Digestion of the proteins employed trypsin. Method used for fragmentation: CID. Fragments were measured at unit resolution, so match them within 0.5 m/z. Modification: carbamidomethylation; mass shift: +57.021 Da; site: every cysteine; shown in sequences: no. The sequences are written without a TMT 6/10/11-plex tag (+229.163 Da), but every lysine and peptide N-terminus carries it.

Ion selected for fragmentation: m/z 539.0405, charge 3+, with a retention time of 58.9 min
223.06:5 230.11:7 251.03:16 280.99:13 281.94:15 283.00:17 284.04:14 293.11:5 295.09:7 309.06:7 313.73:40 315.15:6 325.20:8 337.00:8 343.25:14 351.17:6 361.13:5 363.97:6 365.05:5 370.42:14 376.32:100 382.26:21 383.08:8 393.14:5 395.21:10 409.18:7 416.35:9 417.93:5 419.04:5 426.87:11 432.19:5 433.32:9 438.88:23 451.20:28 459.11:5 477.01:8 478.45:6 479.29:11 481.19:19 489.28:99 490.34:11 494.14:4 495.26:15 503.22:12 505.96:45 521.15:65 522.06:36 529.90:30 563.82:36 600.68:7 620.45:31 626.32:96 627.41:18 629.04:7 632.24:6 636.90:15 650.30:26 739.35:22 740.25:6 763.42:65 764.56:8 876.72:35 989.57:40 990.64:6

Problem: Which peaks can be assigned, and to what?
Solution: 376.32 is y1 +K, 489.28 is y2 +L, 626.32 is y3 +H, 313.73 is y3++, 739.35 is y4 +I, 370.42 is y4++, 426.87 is y5++ +I, 636.90 is y9++, 343.25 is b1 +L, 650.30 is b4 +PPI, 763.42 is b5 +L, 382.26 is b5++, 438.88 is b6++ +I, 989.57 is b7 +I, 495.26 is b7++, 563.82 is b8++ +H, 620.45 is b9++ +L, 632.24 is b4-H2O, 315.15 is a1, 490.34 is y2 iso1, 627.41 is y3 iso1, 740.25 is y4 iso1, 764.56 is b5 iso1, 990.64 is b7 iso1

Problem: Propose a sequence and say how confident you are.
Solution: LPPILIIHLK
How sure: 0.99
Close rivals: n/a